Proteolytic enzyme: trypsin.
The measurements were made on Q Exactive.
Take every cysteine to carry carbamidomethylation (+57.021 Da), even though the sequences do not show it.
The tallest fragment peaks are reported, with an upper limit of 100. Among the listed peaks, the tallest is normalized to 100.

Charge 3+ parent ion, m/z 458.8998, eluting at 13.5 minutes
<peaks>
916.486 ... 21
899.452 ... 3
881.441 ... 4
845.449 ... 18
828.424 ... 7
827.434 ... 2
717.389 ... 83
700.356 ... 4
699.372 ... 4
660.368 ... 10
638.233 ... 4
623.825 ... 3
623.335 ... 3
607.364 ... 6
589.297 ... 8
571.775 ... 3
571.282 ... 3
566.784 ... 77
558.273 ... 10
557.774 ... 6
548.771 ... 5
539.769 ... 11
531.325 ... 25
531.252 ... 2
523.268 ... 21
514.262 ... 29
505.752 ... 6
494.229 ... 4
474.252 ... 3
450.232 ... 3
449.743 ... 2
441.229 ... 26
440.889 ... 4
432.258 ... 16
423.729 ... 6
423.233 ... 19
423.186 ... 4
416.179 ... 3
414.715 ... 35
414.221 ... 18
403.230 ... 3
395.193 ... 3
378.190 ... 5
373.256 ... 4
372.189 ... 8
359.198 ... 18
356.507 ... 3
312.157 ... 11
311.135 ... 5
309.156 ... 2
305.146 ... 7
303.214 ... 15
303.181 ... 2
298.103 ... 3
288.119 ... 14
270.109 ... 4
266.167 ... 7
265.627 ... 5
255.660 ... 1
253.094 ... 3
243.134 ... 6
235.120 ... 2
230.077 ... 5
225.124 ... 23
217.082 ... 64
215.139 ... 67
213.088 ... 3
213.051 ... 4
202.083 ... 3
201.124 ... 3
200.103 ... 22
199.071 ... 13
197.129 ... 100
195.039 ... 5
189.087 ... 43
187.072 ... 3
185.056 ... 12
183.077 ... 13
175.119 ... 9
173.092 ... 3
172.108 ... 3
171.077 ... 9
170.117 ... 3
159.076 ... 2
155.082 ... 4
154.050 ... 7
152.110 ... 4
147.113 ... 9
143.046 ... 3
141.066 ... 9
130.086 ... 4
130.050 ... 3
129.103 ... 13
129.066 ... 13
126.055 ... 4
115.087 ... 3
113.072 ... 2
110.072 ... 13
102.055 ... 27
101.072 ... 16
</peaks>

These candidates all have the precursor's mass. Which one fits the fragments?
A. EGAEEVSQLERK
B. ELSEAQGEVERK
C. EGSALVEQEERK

(B)
The counts of b and y ions that match are 6 for A, 15 for B and 6 for C.

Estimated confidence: 99%
Explained peaks: {"717.389": "y6", "566.784": "y10^2", "215.139": "a2", "217.082": "internal-SE", "189.087": "internal-SE-CO", "414.715": "y7-NH3^2", "514.262": "y9-H2O^2", "102.055": "a1", "531.325": "y4", "225.124": "b2-H2O", "200.103": "internal-AQ", "523.268": "y9^2", "916.486": "y8", "423.233": "y7^2", "845.449": "y7", "414.221": "y7-H2O^2", "359.198": "y6^2", "432.258": "y3", "101.072": "Imm-Q", "303.214": "y2", "288.119": "internal-SEA", "199.071": "internal-SE-H2O", "129.103": "y1-H2O", "312.157": "b3-H2O", "558.273": "y10-NH3^2", "660.368": "y5", "147.113": "y1", "266.167": "y4^2", "828.424": "y7-NH3", "243.134": "b2", "423.729": "y7^2 M+1", "557.774": "y10-H2O^2", "378.190": "y10^3", "270.109": "internal-SEA-H2O", "130.086": "y1-NH3", "700.356": "y6-NH3", "152.110": "y2^2", "187.072": "internal-GE", "450.232": "y8-NH3^2", "201.124": "internal-LS", "416.179": "internal-SEAQ", "899.452": "y8-NH3", "172.108": "internal-AQ-CO", "159.076": "internal-GE-CO", "827.434": "y7-H2O", "449.743": "y8-H2O^2"}